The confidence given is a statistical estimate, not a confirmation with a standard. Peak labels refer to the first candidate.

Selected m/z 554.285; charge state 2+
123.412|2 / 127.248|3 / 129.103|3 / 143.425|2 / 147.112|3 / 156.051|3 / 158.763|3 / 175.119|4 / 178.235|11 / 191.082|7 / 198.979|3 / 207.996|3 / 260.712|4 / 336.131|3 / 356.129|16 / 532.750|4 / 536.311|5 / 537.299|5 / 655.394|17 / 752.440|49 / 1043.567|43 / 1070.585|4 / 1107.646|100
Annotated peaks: y1 = 147.11 | y6 = 655.39 | y7 = 752.44 | b3 = 356.13 | y1-H2O = 129.10 | b2-H2O = 191.08
Peptide call: (-17.03)-QPM(+15.99)PPGTRPK, highly likely
Formula: C48H78N14O14S | Monoisotopic mass: 1106.5543 Da | Matched intensity: 32% | Observed mass: 1106.555 Da | Order not fixed by the main ion series: Q1-M3, P5-P9

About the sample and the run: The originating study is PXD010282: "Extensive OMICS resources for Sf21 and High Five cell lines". Species in the dataset: Spodoptera frugiperda and Trichoplusia ni. Recorded for this sample: strain: High Five; material: cells; extract: tryptic peptides, high pH reversed-phase prefractionated; method: MaxQuant Andromeda peak list, HCD FTMS. Digestion of the proteins employed trypsin. These are deconvoluted peaks, so an ion of higher charge, the precursor included, can appear at its 1+ m/z.